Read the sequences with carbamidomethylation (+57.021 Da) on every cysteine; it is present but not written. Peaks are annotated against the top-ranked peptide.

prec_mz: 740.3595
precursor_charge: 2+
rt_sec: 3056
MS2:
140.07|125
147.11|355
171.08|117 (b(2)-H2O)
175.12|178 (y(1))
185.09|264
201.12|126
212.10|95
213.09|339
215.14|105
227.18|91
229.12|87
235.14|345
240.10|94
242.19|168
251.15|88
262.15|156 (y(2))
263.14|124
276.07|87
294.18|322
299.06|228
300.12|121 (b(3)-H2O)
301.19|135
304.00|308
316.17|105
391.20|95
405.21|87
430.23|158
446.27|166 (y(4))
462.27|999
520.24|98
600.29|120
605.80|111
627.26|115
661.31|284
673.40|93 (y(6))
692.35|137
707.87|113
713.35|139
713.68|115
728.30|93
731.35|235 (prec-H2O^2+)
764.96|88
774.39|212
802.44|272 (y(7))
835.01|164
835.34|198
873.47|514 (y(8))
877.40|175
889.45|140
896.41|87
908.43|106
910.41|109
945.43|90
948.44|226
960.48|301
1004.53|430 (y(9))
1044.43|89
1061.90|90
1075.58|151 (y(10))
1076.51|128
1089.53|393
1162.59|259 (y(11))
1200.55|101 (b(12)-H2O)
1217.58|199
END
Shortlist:
  STESAMAEQVALSR (secure, 99%)
Modified residues: none; Chemical formula: C59H102N18O24S; Backbone bonds with an ion: 9 of 13; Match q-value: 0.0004; From protein: Glucose-6-phosphate 1-dehydrogenase (G6PD, F1MMK2); Position in protein: 26-39

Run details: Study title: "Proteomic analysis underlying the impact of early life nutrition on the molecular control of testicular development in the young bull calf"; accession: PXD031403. Sampled organism(s): Bos taurus. The sample: material: testes parenchyma. The digest was prepared with trypsin. Instrument and fragmentation method: Q Exactive, HCD.